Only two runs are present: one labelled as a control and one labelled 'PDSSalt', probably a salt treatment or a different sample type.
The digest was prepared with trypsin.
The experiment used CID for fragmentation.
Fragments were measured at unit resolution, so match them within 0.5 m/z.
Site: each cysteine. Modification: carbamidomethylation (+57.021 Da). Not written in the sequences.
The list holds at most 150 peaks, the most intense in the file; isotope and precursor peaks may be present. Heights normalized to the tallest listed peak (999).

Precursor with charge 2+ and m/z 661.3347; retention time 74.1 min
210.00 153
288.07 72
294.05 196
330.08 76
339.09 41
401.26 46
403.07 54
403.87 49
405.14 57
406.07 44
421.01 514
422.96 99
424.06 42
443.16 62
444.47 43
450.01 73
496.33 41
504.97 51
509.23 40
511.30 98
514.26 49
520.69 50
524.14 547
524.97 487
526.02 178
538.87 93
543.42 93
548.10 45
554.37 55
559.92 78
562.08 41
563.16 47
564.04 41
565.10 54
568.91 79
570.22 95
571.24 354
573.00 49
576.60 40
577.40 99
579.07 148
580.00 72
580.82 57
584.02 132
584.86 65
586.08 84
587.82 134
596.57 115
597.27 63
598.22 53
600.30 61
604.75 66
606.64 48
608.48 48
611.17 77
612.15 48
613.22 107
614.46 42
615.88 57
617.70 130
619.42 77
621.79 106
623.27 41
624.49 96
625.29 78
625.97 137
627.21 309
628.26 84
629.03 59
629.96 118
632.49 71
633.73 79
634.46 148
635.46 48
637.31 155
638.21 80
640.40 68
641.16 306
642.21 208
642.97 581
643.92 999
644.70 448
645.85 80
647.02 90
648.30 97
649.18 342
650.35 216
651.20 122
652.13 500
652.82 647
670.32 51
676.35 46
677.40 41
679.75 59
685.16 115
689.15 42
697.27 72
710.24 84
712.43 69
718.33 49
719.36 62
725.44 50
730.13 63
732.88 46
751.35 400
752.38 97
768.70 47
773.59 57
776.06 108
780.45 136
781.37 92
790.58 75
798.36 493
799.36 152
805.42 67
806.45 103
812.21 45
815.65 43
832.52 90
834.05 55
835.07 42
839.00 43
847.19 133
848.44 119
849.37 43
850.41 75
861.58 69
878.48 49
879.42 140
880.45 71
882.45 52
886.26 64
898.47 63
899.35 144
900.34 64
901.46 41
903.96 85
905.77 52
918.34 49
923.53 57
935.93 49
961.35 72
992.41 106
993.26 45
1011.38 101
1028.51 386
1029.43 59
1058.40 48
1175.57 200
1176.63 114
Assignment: SEILQNLTEFQ
Match confidence: very strong
Other candidates: nothing close
Modifications: none
Chemical formula: C58H92N14O21
Calculated mass: 1320.6561 Da
Precursor error: -1.0 ppm
Explained intensity: 27%
Backbone bonds with an ion: 8 of 10
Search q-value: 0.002
Measured neutral mass: 1320.655 Da
Peptide ends: one end was not made by the enzyme
Stretches of unproven order: S1-I3
Identified fragments: 294.05: y2 +FQ; 524.14: y4 +TE; 637.31: y5 +L; 751.35: y6 +N; 879.42: y7 +Q; 992.41: y8 +L; 330.08: b3 +SEI; 443.16: b4 +L; 571.24: b5 +Q; 798.36: b7 +NL; 899.35: b8 +T; 1028.51: b9 +E; 1175.57: b10 +F; 405.14: y3-H2O; 780.45: b7-H2O; 882.45: b8-NH3; 1011.38: b9-NH3; 652.13: precursor-H2O++; 638.21: y5 13C; 752.38: y6 13C; 799.36: b7 13C; 880.45: y7 13C; 900.34: b8 13C; 993.26: y8 13C; 1029.43: b9 13C; 1176.63: b10 13C